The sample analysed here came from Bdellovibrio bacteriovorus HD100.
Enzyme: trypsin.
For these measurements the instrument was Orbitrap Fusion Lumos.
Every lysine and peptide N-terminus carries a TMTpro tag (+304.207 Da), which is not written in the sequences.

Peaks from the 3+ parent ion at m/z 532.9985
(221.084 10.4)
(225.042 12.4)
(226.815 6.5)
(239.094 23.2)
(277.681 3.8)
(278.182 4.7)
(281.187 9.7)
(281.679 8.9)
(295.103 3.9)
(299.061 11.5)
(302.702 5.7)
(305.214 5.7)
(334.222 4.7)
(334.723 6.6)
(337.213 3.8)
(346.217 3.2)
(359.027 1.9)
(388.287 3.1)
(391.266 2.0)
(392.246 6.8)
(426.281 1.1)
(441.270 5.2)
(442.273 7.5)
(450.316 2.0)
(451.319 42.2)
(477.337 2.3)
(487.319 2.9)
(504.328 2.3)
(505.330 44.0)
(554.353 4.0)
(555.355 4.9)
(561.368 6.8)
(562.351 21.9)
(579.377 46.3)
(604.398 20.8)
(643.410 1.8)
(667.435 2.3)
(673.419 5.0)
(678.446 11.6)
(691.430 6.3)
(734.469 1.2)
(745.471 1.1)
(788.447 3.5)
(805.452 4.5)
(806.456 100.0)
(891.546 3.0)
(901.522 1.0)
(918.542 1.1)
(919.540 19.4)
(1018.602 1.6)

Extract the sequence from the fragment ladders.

From precursor m/z 532.9985 and charge 3+, the neutral mass comes to 1595.974 Da.

y-ion series, C-terminus onward, starting at 19.018 (water plus a proton):
y1 451.319: +432.301 = K(+304.21)
y2 579.377: +128.058 = Q
y3 678.446: +99.069 = V
The whole peptide (MH+) lies 918.53 above the last y ion, matching residues left unassigned

With a proton (1.007) as the starting point, the b ladder from the N-terminus reads:
b1 392.246: +391.239 = S with the terminal +304.21
b2 505.330: +113.084 = L/I
b3 604.398: +99.068 = V
b4 691.430: +87.032 = S
b5 806.456: +115.026 = D
b6 919.540: +113.084 = L/I
b7 1018.602: +99.062 = V
From the final b ion to the full peptide (MH+, water subtracted): 560.37 = a gap (could be K(+304.21) + Q, in either order)

The peptide in the match is SLVSDLVQK, at 1595.974 Da by calculation. The mass differences alone cannot distinguish L from I.

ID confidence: firm, 99%
Explained peaks: 281.679 (y2-NH3++), 305.214 (cleaved tag), 392.246 (b1), 451.319 (y1), 477.337 (a2), 487.319 (b2-H2O), 505.330 (b2), 561.368 (y2-H2O), 562.351 (y2-NH3), 579.377 (y2), 604.398 (b3), 673.419 (b4-H2O), 678.446 (y3), 691.430 (b4), 788.447 (b5-H2O), 806.456 (b5), 891.546 (a6), 901.522 (b6-H2O), 919.540 (b6), 1018.602 (b7)